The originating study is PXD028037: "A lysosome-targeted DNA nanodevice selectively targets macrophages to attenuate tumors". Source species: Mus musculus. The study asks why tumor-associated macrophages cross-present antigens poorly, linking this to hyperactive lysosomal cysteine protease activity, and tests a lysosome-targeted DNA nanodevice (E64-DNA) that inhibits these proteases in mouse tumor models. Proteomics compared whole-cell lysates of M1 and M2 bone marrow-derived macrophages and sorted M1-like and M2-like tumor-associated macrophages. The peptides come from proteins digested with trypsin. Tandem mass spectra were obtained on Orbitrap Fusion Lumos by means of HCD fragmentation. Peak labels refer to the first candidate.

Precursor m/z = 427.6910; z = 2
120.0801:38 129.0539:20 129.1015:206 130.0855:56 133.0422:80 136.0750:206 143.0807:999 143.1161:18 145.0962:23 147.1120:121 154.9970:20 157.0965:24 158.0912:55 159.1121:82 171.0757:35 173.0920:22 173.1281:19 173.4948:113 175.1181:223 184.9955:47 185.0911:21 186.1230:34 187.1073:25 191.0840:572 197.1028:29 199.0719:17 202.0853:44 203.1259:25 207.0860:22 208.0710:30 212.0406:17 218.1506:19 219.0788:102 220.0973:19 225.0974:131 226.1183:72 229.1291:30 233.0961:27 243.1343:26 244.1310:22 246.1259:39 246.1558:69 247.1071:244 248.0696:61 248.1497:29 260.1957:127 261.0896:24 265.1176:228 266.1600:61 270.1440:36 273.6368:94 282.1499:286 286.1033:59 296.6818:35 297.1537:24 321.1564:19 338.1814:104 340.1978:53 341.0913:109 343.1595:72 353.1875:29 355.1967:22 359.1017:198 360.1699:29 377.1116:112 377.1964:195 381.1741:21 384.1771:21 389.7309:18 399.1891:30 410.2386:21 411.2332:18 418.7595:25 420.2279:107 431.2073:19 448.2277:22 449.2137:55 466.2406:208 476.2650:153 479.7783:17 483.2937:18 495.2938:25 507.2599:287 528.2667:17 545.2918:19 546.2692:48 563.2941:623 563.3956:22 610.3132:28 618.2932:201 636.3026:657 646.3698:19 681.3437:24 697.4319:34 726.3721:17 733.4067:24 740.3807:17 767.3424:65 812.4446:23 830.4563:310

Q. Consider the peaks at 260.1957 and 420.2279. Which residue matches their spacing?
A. The spacing comes out at 160.0322. That corresponds to cysteine (C) with carbamidomethylation, residue mass 160.0306.

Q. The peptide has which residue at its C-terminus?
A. K, lysine.

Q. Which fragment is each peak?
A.
147.11: y1
260.20: y2
420.23: y3
507.26: y4
636.30: y5
767.34: y6
384.18: y6++
219.08: b2
129.10: y1-H2O
130.09: y1-NH3
618.29: y5-H2O
191.08: a2
359.10: internal-ESC(+57.02)-H2O
377.11: internal-ESC(+57.02)
133.04: C(cam) immonium

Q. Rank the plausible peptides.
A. SMESC(+57.02)LK
Est. probability: 0.99
Probable second peptide in the scan: VSHKPSGLVMAR/3 at m/z 427.91, with y1 175.12, b2 187.11, y2 246.16, y3 377.20, y4 476.27, y6 646.37, y7 733.41, y8 830.46